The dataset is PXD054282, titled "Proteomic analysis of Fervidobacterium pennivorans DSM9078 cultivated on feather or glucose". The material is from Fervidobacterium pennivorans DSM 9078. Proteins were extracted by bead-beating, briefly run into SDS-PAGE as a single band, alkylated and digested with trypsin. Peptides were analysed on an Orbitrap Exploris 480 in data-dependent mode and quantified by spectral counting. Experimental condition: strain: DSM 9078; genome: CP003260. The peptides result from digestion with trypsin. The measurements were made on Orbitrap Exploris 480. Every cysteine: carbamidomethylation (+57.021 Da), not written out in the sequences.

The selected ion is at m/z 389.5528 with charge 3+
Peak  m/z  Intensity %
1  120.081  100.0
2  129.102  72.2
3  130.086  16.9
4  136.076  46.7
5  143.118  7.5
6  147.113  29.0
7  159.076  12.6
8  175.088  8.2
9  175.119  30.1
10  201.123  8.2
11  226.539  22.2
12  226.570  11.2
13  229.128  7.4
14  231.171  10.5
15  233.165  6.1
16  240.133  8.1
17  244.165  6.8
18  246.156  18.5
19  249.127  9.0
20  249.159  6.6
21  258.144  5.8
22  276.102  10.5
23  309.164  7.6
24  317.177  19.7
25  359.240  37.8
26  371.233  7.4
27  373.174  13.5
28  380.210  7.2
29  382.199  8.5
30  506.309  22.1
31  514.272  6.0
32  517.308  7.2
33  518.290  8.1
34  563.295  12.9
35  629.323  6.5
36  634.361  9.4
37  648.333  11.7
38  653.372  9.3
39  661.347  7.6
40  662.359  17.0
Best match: DRKNFFIAR
Probability: 99%
Modified residues: none
Molecular formula: C53H83N17O13
Mass error: +0.8 ppm
Intensity explained: 37%
Bonds covered: 5 of 8
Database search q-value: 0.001
Taxon: Fervidobacterium pennivorans
Observed mass: 1165.637 Da
Residues whose order the peaks leave open: D1-N4
Peak labels:
120.081 F immonium
359.240 y3
175.119 y1
506.309 y4
246.156 y2
653.372 y5
249.127 b4-NH3^2
661.347 b5
229.128 y2-NH3
514.272 b4